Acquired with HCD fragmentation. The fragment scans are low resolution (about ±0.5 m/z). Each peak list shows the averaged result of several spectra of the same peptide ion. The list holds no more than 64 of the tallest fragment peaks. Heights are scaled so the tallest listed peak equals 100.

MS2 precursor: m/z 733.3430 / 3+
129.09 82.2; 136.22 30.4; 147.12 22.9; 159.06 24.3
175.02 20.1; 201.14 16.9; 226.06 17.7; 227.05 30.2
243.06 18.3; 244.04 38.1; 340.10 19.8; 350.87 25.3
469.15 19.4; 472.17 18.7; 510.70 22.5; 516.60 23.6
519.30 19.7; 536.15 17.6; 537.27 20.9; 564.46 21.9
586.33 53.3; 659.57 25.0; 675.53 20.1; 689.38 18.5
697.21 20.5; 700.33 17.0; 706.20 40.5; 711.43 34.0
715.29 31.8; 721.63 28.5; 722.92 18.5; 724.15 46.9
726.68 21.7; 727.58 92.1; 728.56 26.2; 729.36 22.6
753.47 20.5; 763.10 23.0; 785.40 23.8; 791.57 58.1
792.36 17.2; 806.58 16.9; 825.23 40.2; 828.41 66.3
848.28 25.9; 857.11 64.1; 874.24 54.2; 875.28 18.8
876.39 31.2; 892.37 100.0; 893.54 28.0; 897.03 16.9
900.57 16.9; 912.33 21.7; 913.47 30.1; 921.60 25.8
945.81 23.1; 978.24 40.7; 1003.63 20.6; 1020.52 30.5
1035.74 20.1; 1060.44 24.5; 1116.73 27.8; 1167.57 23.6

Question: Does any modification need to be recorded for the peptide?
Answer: The answer is yes: oxidation on M17.

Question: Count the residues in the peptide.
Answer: The peptide has 18 residues.

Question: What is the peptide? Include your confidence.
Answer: QDLEMEALTFKPEEWGM(ox)K
Est. probability: 0.99

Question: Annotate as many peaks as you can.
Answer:
129.09  y1-H2O
147.12  y1
159.06  Imm-W
226.06  b2-H2O
227.05  b2-NH3
244.04  b2
340.10  b3-NH3
469.15  b4-NH3
510.70  y8^2+
516.60  b9^2+
519.30  y4-H2O
537.27  y4
727.58  precursor-H2O^3+
791.57  y13^2+
857.11  y14^2+
892.37  y7
893.54  y7 iso1
912.33  b8-H2O or y15-H2O^2+
921.60  y15^2+
978.24  y16^2+
1020.52  y8
1035.74  y17^2+
1167.57  y9